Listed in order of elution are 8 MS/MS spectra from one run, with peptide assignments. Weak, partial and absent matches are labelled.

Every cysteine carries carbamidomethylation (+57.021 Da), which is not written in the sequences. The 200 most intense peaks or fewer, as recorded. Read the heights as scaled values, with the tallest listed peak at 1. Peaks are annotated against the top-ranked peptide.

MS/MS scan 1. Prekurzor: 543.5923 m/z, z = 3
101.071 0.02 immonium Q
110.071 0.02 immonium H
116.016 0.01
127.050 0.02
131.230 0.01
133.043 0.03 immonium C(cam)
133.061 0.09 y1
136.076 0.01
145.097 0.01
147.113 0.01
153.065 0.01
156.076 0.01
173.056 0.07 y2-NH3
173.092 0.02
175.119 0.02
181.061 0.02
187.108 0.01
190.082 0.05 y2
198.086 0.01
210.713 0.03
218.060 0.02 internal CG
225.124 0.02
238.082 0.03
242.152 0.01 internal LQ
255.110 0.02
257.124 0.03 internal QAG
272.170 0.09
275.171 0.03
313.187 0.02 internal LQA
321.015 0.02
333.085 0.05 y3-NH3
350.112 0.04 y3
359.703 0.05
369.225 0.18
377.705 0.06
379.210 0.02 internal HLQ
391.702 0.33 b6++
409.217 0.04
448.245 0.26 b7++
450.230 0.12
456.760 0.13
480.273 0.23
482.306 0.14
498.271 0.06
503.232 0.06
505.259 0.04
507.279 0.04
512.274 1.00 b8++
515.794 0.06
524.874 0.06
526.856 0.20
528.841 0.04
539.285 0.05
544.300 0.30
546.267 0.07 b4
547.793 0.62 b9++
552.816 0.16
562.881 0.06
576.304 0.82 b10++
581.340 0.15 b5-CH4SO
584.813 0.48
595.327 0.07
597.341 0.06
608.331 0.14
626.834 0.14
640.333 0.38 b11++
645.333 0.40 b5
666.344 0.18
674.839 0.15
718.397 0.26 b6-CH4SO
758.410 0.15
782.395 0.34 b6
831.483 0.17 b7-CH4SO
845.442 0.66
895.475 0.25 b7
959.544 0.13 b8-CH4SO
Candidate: M[+15.9949]REIVHLQAGQCGN
Probability correct: 50%
Close rivals: M[+15.9949]REIVHIQAGQCGN (50%)
The sequence fits with Ile and with Leu.

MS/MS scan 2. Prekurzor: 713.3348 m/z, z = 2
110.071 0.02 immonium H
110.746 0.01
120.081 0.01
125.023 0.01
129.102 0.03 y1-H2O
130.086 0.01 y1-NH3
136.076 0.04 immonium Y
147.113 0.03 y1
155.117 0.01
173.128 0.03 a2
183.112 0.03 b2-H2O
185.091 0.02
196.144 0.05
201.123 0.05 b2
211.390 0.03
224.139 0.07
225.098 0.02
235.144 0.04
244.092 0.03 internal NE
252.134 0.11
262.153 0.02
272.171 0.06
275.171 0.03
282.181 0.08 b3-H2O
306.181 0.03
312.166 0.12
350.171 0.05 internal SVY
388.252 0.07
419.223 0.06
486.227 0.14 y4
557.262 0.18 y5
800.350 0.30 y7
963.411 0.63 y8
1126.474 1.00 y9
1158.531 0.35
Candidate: ISVYYNEASS[+27.9949]HK
Probability correct: 30%
Close rivals: ISVYYNEAS[+27.9949]SHK (30%); ISVYYNEASSHK[+27.9949] (5%)
Too few site-determining ions to place the modification firmly.

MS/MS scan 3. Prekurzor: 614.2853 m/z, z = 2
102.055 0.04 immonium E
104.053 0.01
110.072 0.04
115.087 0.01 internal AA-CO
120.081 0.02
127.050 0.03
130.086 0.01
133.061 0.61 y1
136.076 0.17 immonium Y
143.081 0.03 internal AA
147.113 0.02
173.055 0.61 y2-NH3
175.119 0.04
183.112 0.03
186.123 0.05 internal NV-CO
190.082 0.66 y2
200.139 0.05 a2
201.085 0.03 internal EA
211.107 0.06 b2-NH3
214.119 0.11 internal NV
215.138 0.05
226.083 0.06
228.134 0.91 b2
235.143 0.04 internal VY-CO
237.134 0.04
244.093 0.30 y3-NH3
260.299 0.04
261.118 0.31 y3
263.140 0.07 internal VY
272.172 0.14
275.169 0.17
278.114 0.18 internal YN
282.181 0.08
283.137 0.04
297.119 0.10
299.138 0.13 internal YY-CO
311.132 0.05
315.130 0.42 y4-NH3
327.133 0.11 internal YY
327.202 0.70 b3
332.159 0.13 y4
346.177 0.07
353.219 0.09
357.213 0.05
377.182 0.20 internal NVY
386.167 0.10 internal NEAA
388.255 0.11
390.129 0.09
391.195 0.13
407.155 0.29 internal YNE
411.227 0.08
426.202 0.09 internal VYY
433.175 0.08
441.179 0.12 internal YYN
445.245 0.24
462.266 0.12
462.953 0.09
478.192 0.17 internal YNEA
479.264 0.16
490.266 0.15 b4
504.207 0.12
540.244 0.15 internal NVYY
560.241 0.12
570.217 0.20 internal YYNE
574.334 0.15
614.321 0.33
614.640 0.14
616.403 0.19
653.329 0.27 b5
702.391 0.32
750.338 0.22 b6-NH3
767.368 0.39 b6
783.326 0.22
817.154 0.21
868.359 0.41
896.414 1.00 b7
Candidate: INVYYNEAAGN
Probability correct: 99%
Formula: C54H78N14O19
Calculated monoisotopic mass: 1226.5568 Da
Cleavages seen: 9 of 10
Stretches of unproven order: I1-N2

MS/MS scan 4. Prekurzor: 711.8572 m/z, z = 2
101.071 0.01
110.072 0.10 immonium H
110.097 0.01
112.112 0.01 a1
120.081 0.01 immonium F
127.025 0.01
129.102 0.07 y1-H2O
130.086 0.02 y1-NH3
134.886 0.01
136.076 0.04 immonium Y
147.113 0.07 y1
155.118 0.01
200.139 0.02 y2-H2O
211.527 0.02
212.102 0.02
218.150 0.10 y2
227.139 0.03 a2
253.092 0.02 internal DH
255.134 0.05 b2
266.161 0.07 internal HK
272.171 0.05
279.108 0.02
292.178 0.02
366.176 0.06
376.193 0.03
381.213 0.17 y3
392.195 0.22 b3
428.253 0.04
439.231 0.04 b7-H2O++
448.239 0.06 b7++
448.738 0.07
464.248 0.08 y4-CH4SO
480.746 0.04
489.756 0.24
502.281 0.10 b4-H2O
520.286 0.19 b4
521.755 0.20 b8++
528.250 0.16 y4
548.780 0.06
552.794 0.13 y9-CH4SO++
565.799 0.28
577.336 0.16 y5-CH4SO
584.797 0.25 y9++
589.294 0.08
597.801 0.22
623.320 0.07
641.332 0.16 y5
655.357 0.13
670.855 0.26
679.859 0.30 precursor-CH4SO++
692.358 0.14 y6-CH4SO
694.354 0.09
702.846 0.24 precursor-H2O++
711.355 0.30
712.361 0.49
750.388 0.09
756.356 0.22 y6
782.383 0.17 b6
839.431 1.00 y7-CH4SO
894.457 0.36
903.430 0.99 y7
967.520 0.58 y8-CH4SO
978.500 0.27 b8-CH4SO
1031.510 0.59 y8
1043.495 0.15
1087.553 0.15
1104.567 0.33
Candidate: [+26.0157]-LDHKFDLM[+15.9949]YAK
Probability correct: 80%

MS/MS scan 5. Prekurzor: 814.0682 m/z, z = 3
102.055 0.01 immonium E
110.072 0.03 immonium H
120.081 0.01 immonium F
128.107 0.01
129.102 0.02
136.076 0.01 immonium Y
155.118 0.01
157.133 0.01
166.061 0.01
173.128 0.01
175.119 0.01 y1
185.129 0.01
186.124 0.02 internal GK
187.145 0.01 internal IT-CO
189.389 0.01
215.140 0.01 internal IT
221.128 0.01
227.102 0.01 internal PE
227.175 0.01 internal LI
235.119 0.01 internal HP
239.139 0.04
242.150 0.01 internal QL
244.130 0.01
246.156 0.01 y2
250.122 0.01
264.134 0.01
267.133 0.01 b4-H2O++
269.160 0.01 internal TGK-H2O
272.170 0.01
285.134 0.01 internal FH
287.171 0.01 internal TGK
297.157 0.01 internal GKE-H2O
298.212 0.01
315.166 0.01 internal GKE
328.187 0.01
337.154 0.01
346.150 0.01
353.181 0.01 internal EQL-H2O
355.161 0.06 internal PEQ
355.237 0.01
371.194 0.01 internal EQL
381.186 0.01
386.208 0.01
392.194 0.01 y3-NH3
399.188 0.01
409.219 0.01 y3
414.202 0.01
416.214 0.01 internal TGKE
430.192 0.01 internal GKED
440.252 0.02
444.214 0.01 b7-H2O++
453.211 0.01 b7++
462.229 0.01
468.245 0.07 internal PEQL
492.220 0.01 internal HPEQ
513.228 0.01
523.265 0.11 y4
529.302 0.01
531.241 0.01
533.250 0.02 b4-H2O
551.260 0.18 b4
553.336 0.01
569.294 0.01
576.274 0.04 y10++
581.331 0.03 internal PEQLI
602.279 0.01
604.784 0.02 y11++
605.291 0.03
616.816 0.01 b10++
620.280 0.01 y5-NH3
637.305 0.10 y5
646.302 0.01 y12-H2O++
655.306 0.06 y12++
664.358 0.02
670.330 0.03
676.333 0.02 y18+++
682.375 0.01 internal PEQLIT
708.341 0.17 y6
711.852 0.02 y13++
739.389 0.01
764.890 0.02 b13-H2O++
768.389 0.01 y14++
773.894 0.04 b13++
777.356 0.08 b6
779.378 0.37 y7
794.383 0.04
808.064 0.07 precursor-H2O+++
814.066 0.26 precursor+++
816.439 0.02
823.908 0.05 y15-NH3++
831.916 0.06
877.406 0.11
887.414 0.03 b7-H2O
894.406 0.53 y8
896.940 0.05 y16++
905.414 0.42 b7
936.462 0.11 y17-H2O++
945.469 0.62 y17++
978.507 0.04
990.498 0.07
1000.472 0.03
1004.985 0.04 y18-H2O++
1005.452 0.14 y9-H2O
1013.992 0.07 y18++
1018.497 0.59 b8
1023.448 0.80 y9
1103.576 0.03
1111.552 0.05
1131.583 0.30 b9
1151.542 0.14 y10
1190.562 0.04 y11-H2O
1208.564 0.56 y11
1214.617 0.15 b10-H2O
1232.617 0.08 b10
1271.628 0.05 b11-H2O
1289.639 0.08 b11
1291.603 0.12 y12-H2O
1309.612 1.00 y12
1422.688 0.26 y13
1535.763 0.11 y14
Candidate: H[+15.9949]LFHPEQLITGKEDAANNYAR
Probability correct: 55%
Close rivals: HLFH[+15.9949]PEQLITGKEDAANNYAR (15%)
Too few site-determining ions to place the modification firmly.

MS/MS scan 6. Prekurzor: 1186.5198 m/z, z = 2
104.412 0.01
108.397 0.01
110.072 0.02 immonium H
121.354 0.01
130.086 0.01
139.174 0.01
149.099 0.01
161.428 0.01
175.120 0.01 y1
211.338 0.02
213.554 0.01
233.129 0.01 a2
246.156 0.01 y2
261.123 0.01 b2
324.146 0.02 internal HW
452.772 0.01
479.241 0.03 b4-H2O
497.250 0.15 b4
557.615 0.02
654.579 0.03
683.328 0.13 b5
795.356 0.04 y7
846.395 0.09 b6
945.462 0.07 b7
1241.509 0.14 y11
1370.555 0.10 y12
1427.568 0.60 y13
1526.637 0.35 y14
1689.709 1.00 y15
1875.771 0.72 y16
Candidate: [+42.0106]-AFVHWYVGEGMEEGEFSEAR
Probability correct: 40%

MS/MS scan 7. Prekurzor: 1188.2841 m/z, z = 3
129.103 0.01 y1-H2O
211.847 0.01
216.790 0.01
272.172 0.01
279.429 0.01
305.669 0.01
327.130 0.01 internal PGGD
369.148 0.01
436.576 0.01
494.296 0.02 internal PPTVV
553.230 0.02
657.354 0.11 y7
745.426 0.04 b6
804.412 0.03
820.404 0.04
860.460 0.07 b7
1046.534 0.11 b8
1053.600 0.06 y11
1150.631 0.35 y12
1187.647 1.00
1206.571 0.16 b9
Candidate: RTIQFVDWCPTGFKVGINYQPPTVVPGGDLAK at M+2
Probability correct: 60%

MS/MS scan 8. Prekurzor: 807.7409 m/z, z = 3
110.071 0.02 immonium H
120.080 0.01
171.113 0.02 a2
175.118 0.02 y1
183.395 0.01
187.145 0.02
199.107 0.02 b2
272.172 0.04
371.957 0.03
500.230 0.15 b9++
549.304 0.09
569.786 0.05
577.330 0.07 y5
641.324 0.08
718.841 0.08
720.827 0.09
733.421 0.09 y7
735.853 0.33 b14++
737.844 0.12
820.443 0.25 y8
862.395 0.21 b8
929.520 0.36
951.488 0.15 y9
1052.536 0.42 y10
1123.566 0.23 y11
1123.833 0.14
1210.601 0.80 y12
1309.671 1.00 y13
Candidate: TPTYGDLNHLVSATMSGVTTSLR
Probability correct: 99%
Formula: C103H169N29O36S
Calculated monoisotopic mass: 2420.2006 Da
Cleavages seen: 12 of 22
Stretches of unproven order: T1-P2, T3-N8, G17-V18, T19-L22

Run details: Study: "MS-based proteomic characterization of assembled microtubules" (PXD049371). Sample organism: Bos taurus. Recorded for this sample: material: assembled microtubules from brain tubulin; treatment: assembly with GDP-tubulin. Peptides were produced with trypsin as the protease. The measurements were made on Q Exactive HF.